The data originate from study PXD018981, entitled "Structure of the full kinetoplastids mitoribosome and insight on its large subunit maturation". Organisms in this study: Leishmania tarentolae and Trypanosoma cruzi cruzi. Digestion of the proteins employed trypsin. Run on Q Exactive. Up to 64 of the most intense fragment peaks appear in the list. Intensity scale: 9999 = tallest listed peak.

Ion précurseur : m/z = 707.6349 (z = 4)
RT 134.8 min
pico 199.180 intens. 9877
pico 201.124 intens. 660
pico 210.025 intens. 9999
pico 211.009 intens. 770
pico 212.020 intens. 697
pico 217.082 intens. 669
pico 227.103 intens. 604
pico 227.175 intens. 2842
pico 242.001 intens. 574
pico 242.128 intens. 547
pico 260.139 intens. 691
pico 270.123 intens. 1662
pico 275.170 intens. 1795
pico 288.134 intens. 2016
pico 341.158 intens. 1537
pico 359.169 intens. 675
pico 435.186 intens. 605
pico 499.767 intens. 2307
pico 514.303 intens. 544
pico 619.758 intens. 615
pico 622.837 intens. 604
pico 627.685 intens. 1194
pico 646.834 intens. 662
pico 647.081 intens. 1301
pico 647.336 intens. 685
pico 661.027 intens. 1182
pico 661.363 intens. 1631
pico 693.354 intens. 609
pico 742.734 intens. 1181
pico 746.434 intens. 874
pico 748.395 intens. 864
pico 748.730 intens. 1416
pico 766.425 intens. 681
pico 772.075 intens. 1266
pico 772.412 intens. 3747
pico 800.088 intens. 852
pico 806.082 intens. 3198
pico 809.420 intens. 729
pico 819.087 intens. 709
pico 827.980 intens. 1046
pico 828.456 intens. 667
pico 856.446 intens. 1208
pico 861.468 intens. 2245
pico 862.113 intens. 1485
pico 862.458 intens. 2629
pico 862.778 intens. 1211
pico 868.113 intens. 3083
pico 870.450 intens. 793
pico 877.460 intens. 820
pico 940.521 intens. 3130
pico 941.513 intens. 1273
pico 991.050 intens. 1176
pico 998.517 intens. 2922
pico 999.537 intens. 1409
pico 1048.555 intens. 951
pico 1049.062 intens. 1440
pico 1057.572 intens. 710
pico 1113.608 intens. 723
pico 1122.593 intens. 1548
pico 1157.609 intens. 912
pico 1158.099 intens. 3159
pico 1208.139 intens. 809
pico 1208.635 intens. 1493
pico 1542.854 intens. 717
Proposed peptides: {"LIWTAFDTPEKIGMLIHDETIKGAK": 0.45, "LIWTAFDTPEKIGMLLHDETIKGAK": 0.45}
Mass alone cannot separate the I and L versions.
Fragment matches, taking the likeliest candidate: 199.180 -> a2+ | 201.124 -> y2-NH3+ | 227.175 -> b2+ | 275.170 -> y3+ | 341.158 -> WTA-H2O internal | 359.169 -> WTA internal | 435.186 -> TAFD internal | 499.767 -> y9++ | 514.303 -> b4+ | 661.027 -> y18+++ | 661.363 -> y18+++ 13C | 746.434 -> y7+ | 748.395 -> y20+++ | 748.730 -> y20+++ 13C | 772.075 -> y21+++ | 861.468 -> y8+ | 940.521 -> y17++ | 991.050 -> y18++ | 998.517 -> y9+ | 1048.555 -> y19++ | 1049.062 -> y19++ 13C | 1157.609 -> y21++ | 1208.139 -> y22++ | 1208.635 -> y22++ 13C